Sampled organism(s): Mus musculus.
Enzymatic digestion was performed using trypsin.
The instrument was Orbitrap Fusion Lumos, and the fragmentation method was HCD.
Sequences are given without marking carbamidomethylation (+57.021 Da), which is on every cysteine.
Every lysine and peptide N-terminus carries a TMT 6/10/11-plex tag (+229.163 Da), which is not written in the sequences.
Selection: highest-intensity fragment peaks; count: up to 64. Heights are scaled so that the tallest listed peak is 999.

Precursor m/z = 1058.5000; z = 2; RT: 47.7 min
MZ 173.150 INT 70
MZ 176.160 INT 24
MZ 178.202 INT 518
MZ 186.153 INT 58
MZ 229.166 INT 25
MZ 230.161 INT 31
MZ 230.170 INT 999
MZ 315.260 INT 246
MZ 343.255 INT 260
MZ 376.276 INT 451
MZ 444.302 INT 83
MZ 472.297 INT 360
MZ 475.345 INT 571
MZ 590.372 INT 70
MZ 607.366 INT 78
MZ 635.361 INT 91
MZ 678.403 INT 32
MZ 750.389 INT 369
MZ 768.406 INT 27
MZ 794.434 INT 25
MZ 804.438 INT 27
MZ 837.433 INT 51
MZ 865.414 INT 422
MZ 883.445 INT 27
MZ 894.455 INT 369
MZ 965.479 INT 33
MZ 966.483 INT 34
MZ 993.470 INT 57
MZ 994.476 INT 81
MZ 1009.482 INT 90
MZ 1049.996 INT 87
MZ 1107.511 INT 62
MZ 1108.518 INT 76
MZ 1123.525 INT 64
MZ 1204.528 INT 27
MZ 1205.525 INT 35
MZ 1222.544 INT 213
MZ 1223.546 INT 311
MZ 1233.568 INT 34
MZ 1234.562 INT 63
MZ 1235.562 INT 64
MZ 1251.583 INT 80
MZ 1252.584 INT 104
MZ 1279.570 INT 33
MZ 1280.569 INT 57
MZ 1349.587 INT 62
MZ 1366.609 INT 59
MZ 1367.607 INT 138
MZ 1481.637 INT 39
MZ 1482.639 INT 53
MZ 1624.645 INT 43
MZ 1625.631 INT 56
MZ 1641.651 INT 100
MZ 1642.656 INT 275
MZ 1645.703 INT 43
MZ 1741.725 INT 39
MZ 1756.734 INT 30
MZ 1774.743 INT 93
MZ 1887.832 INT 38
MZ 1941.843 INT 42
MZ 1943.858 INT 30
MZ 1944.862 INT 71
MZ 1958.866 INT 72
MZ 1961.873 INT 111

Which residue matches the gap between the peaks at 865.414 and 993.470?
The peaks are 128.056 apart, matching glutamine (Q) with residue mass 128.059.

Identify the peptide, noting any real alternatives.
IEYDDQNDGSCDVK
Assignment confidence: high, 99%

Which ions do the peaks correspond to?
{"230.170": "intact tag", "315.260": "a1", "343.255": "b1", "376.276": "y1", "444.302": "a2", "472.297": "b2", "475.345": "y2", "590.372": "y3", "607.366": "a3", "635.361": "b3", "750.389": "b4", "837.433": "y5", "865.414": "b5", "894.455": "y6", "965.479": "a6", "966.483": "a6 isotope", "993.470": "b6", "1009.482": "y7", "1107.511": "b7", "1108.518": "b7 isotope", "1123.525": "y8", "1204.528": "b8-H2O", "1205.525": "b8-NH3", "1222.544": "b8", "1223.546": "b8 isotope", "1233.568": "y9-H2O", "1234.562": "y9-NH3", "1235.562": "y9-NH3 isotope", "1251.583": "y9", "1252.584": "y9 isotope", "1279.570": "b9", "1366.609": "b10", "1481.637": "y11", "1482.639": "y11 isotope", "1641.651": "b12"}